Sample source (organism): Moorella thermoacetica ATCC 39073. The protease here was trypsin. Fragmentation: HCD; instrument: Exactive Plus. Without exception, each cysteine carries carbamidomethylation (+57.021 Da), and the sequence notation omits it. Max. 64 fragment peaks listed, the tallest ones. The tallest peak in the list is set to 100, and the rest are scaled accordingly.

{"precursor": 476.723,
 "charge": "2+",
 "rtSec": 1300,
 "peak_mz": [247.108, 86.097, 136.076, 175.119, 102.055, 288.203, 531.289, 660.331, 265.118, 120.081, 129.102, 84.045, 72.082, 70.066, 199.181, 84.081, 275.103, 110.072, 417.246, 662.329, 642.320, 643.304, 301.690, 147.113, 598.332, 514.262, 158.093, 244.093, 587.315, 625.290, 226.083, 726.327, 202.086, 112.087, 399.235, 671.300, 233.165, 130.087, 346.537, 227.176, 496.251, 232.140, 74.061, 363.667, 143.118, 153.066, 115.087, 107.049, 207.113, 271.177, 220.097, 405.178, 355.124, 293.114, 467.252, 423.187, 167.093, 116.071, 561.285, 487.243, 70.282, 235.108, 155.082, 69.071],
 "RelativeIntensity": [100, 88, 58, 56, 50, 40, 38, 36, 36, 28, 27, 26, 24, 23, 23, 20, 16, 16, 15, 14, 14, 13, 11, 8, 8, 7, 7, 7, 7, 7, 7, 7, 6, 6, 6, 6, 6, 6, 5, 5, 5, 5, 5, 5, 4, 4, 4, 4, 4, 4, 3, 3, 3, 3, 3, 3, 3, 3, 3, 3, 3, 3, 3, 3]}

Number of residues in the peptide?
7 residues.

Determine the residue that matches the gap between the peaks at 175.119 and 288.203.
The spacing comes out at 113.084. That corresponds to leucine or isoleucine (L/I), residue mass 113.084.

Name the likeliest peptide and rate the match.
EYENEIR
Est. probability: 99%
Lower-ranked matches: none

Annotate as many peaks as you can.
175.119: y1+, 288.203: y2+, 417.246: y3+, 531.289: y4+, 660.331: y5+, 293.114: b2+, 158.093: y1-NH3+, 271.177: y2-NH3+, 399.235: y3-H2O+, 514.262: y4-NH3+, 642.320: y5-H2O+, 643.304: y5-NH3+, 275.103: b2-H2O+, 102.055: a1+, 265.118: a2+, 226.083: int(EN-H2O), 244.093: int(EN), 84.045: imm E-H2O, 86.097: imm L/I, 112.087: imm R-NH3, 136.076: imm Y